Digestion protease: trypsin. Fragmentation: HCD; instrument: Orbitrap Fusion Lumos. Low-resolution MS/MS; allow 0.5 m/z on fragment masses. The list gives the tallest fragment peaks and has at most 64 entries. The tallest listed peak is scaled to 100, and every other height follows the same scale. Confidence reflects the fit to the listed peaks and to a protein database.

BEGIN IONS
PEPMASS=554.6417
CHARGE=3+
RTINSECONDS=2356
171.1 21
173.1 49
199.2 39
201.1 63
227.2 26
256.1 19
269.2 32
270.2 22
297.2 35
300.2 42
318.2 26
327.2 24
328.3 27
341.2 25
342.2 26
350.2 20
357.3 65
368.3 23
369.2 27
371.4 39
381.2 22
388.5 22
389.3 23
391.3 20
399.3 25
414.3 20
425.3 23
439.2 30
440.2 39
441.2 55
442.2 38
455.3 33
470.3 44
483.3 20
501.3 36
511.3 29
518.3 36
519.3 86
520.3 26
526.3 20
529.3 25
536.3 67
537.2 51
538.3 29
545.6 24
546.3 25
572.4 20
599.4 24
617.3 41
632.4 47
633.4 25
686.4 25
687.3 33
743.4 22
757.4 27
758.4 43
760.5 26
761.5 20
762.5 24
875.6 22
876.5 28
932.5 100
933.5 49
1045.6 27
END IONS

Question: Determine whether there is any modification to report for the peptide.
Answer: No, none to report.

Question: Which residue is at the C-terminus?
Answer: K = lysine.

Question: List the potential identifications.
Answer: AEVVAFLGDQLTTAVK, very strong

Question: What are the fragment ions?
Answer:
173.1,a2
201.1,b2
300.2,b3
381.2,b4-H2O
399.3,b4
470.3,b5
519.3,y5
520.3,y5 M+1
572.4,b11²⁺
617.3,b6
632.4,y6
633.4,y6 M+1
743.4,y7-NH3
758.4,b15²⁺
760.5,y7
875.6,y8
932.5,y9
933.5,y9 M+1
1045.6,y10

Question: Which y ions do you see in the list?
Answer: y5, y6, y7, y8, y9 and y10.

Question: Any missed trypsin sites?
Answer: There are none.

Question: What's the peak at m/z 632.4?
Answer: The ion observed at m/z 632.4 is y6. It represents the last 6 residues (LTTAVK), charge 1+.

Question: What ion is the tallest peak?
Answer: What appears at m/z 932.5 is y9, namely the last 9 residues (GDQLTTAVK), charge 1+.